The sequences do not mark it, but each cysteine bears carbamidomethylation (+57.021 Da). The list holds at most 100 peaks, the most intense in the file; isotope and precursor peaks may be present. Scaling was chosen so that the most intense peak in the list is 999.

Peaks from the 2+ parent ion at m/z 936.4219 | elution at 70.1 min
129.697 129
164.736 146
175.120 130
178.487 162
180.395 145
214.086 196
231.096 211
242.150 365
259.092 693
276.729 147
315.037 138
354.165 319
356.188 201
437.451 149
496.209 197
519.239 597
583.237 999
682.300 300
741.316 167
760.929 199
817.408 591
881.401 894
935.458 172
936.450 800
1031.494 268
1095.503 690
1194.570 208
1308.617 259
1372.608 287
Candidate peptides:
#1 EELQNYDVAQVSDSM[Oxidation]K (fairly confident, 90%)
Modifications: oxidation on M15; Formula: C77H122N20O32S; Cleavages seen: 7 of 15; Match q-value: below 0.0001; Protein match: Protein ecdysoneless homolog (Ecd, Q9CS74); Taxon: Mus musculus; Order not fixed by the main ion series: L3-Q4, N5-Y6, D7-V8, A9-Q10, D13-K16
Peak identities: 496.21 y4, 583.24 y5, 682.30 y6, 881.40 y8, 1095.50 y10, 1372.61 y12, 259.09 b2, 519.24 y5-CH4SO, 817.41 y8-CH4SO, 1031.49 y10-CH4SO, 354.17 b3-H2O, 231.10 a2, 242.15 internal LQ

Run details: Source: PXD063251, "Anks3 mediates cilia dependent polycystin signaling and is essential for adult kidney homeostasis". The sample is from Mus musculus. Anti-Anks3 immunoprecipitation with Protein G magnetic beads; SDS-PAGE, 75 kDa band excised, in-gel reduction, alkylation and trypsin digestion; nanoACQUITY C18 nanoLC, Orbitrap HCD MS/MS, label-free quantitation, triplicate injections. Protease for the digest: trypsin. Instrument for these spectra: Q Exactive Plus.